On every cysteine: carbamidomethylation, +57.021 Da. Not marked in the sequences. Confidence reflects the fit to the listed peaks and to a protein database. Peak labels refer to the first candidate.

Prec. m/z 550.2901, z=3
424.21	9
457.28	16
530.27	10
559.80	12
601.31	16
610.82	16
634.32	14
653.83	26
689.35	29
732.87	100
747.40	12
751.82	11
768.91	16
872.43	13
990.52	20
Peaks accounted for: y6 634.32 | y7 +L 747.40 | y9 +DK 990.52 | y11²⁺ +GA 559.80 | y13²⁺ +ST 653.83 | y14²⁺ +A 689.35 | y15²⁺ +S 732.87 | y12-H2O²⁺ 601.31
Interpretation: ALSASTGADKLSDGISR
Probability correct: 90%
Mods: none
Molecular formula: C67H117N21O27
Theoretical neutral mass: 1647.8428 Da
Precursor mass error: +3.4 ppm
Matched intensity: 72%
Cleavages seen: 7 of 16
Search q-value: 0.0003
Residues the ladder does not order: A1-L2, S5-T6, G7-A8, D9-K10, S12-R17

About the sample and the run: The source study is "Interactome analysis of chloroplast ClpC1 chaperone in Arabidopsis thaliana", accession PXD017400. The sample was prepared from Arabidopsis thaliana. The protease here was trypsin. Instrument = Q Exactive.